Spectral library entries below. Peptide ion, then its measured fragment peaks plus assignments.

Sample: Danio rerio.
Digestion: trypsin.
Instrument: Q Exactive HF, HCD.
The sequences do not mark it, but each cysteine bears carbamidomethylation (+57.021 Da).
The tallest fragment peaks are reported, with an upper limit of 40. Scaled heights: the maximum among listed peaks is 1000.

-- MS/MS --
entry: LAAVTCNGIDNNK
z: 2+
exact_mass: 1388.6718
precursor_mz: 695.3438
#m/z,Int.,Annotation
147.114,71,y_1
175.119,55,
177.103,73,
185.129,229,b_2
185.166,84,
205.097,83,
213.033,1000,
215.029,82,
216.151,314,
216.178,432,
244.150,53,
256.165,262,b_3
303.982,197,
353.055,49,
379.008,52,
403.019,162,
420.029,102,
421.030,249,
422.027,59,
481.979,100,
482.974,264,
486.751,115,
490.228,113,y_4
499.988,151,
500.987,623,
579.792,102,
580.286,86,
588.798,357,
612.351,100,
660.326,74,y_6
685.869,94,
740.408,68,
774.367,70,y_7
781.470,56,
934.391,89,y_8
1035.447,330,y_9
1036.463,125,
1134.529,102,y_10
1195.503,68,
1205.549,89,y_11
Confidence in the match: almost certain

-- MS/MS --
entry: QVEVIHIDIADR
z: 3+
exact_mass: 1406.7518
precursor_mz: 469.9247
#m/z,Int.,Annotation
155.118,91,
156.076,100,
175.119,432,y_1
182.129,187,
183.113,1000,
199.180,146,
200.139,179,a_2
201.123,157,int(VE-CO)
211.107,183,b_2-NH3
223.157,107,int(IH-CO)
229.119,211,int(VE)
240.004,239,
251.151,212,int(IH)
264.077,586,
272.172,194,
303.993,343,
335.986,371,
340.151,103,b_3-NH3
344.691,335,b_6-H2O²⁺
356.068,701,
361.183,283,y_3
420.221,828,y_7²⁺
438.237,208,b_4-H2O
458.749,128,b_8-H2O²⁺
463.921,643,prec-H2O³⁺
474.264,341,y_4
476.764,251,y_8²⁺
479.260,150,int(EVIH)
526.297,113,y_9²⁺
551.320,306,b_5-H2O
581.815,380,y_10-H2O²⁺
588.316,113,
589.293,925,y_5
590.815,238,y_10²⁺
605.286,177,
688.375,107,b_6-H2O
689.363,100,b_6-NH3
702.376,791,y_6
714.414,166,
839.435,309,y_7
Confidence in the match: almost certain

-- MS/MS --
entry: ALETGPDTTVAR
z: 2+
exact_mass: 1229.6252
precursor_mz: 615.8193
#m/z,Int.,Annotation
147.113,180,
157.133,963,a_2
162.225,152,
173.129,546,
175.117,126,y_1
185.128,672,b_2
199.181,448,
201.123,368,
213.033,329,
213.086,185,
216.850,800,
216.877,779,
221.235,115,
227.176,361,
233.166,247,
246.156,184,y_2
303.992,423,
314.170,147,b_3
357.175,253,
380.199,313,y_7²⁺
408.713,145,y_8²⁺
500.266,239,
527.254,172,
544.949,264,
545.281,175,
546.285,388,
547.316,365,y_5
692.320,452,
759.399,1000,y_7
760.393,164,
791.388,631,
816.422,938,y_8
914.442,309,
917.465,964,y_9
1028.463,531,
1029.463,897,
1046.503,472,y_10
1047.532,172,
1098.469,175,
1116.486,765,
Confidence in the match: almost certain

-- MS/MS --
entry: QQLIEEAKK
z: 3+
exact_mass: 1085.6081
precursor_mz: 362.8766
#m/z,Int.,Annotation
143.118,71,
147.113,29,y_1
149.023,37,
171.113,118,
175.119,49,
193.097,23,
199.181,46,
200.139,25,
217.301,81,
217.328,66,
219.148,30,
232.141,22,
239.114,28,b_2-H2O
240.098,50,b_2-NH3
243.145,57,
251.046,176,
259.140,33,
275.210,19,y_2
276.166,731,
276.202,19,
277.632,22,
292.338,19,
293.663,55,y_5-H2O²⁺
303.977,28,
304.007,22,
346.245,40,y_3
352.198,45,b_3-H2O
353.181,25,b_3-NH3
356.871,38,prec-H2O³⁺
359.210,26,y_6²⁺
391.194,133,
457.278,25,y_4-H2O
465.281,36,b_4-H2O
475.287,36,y_4
554.257,274,
586.322,35,y_5-H2O
604.330,72,y_5
611.277,1000,
717.418,19,y_6
921.591,18,
Confidence in the match: almost certain

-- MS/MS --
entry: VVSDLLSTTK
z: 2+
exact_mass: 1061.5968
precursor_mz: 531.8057
#m/z,Int.,Annotation
147.113,13,y_1
156.077,14,
171.149,735,a_2
187.108,11,int(VS)
199.144,244,b_2
248.161,33,y_2
286.176,16,b_3
303.985,26,
316.150,53,int(SDL)
349.208,57,y_3
415.217,14,int(VSDL)
418.231,11,y_4-H2O
429.234,31,int(SDLL)
436.240,144,y_4
473.265,17,y_9-H2O²⁺
486.219,14,
514.289,12,b_5
522.801,20,prec-H2O²⁺
549.325,81,y_5
599.300,12,
662.408,113,y_6
700.352,16,
777.435,72,y_7
820.442,11,
828.447,21,
846.455,48,y_8-H2O
864.467,1000,y_8
874.448,17,
945.518,11,y_9-H2O
963.534,109,y_9
Confidence in the match: almost certain

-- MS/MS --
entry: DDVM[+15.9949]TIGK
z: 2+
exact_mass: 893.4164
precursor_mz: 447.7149
#m/z,Int.,Annotation
147.113,142,y_1
149.023,616,
149.045,100,
167.034,85,
167.056,75,
171.149,114,
185.056,159,
185.165,396,
197.129,181,
203.066,107,a_2
204.134,202,y_2
213.160,73,
215.139,64,
217.032,271,
223.063,61,
225.043,60,
231.060,123,b_2
244.093,59,
310.176,102,
332.688,76,y_6²⁺
343.016,186,
359.030,304,
360.028,265,
361.027,1000,
373.135,82,
393.217,57,
418.264,107,y_4
431.085,68,
439.218,66,
501.302,84,y_5-CH4SO
522.260,59,
565.301,213,y_5
587.304,66,
633.289,72,
651.303,97,
664.373,132,y_6
682.305,444,
698.335,99,
795.386,179,
796.402,57,
Confidence in the match: almost certain